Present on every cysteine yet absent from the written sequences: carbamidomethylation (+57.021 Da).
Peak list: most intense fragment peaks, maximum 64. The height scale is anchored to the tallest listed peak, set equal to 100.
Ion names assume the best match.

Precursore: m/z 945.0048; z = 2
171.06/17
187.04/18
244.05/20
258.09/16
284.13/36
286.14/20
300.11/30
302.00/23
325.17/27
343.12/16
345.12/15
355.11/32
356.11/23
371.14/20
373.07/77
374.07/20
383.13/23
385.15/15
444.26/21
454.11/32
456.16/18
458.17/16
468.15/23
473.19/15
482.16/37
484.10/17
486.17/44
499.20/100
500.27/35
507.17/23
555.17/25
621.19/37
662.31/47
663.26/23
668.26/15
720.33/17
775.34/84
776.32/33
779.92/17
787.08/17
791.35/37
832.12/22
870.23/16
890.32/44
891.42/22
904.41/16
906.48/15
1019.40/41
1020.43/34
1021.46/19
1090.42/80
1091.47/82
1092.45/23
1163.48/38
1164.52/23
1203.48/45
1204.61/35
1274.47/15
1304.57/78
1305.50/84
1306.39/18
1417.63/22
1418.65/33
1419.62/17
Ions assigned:
| m/z | ion |
|---|---|
| 499.20 | y(4) |
| 662.31 | y(5) |
| 775.34 | y(6) |
| 890.32 | y(7) |
| 1019.40 | y(8) |
| 1090.42 | y(9) |
| 1203.48 | y(10) |
| 1304.57 | y(11) |
| 1417.63 | y(12) |
| 171.06 | b(2) |
| 300.11 | b(3) |
| 385.15 | y(3)-NH3 |
| 482.16 | y(4)-NH3 |
| 383.13 | b(4)-H2O |
| 454.11 | b(5)-H2O |
| 668.26 | b(7)-H2O |
| 373.07 | a(4) |
| 500.27 | y(4) M+1 |
| 663.26 | y(5) M+1 |
| 776.32 | y(6) M+1 |
| 891.42 | y(7) M+1 |
| 1020.43 | y(8) M+1 |
| 1204.61 | y(10) M+1 |
Sequence: VAETAITLAEDIYPNLR 99%
Molecular formula: C84H137N21O28
Monoisotopic mass: 1887.9942 Da
Share of listed intensity explained: 48%
Cleavages seen: 11 of 16
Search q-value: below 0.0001
Protein's organism: Trichodesmium erythraeum
Precursor neutral mass: 1887.995 Da
Order taken from the database: V1-A2, T4-A5, P14-R17

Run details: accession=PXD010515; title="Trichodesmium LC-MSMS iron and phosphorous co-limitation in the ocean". The sample was taken from Trichodesmium erythraeum IMS101. Conditions of this sample: strain: IMS101. The protease used was trypsin. Tandem mass spectra were obtained on Orbitrap Fusion. Fragment tolerance: 0.5 m/z.